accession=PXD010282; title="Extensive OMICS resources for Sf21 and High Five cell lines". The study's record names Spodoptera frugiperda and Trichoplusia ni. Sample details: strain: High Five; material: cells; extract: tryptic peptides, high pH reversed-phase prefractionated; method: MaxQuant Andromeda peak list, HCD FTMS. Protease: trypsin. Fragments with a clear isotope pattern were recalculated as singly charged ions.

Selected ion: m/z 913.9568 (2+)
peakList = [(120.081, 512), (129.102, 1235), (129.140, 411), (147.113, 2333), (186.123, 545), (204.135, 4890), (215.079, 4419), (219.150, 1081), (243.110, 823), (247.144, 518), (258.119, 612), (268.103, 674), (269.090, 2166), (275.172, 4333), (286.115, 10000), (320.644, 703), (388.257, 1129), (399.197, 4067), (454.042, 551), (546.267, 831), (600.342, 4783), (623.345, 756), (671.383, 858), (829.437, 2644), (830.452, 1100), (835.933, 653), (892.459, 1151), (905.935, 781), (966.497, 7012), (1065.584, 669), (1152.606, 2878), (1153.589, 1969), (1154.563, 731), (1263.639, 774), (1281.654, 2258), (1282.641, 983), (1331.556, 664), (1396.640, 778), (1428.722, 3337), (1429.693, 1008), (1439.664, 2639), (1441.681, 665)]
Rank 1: [Carbamyl]-NGALFESVHGTAPDIAGK
Match probability: 90%
Mods: carbamylation on the N-terminus
Formula: C79H123N23O27
Precursor mass error: +1.7 ppm
Bonds covered: 14 of 17
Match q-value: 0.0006
Residues the ladder does not order: N1-G2, G10-T11, P13-D14
Fragment matches: 120.081 imm. F, 129.102 y1-H2O, 147.113 y1, 186.123 y2-H2O, 204.135 y2, 215.079 b2, 258.119 a3, 268.103 b3-H2O, 269.090 b3-NH3, 275.172 y3, 286.115 b3, 388.257 y4, 399.197 b4, 546.267 b5, 600.342 y6, 671.383 y7, 829.437 y9, 966.497 y10, 1065.584 y11, 1152.606 y12, 1263.639 y13-H2O, 1281.654 y13, 1428.722 y14, 1439.664 b14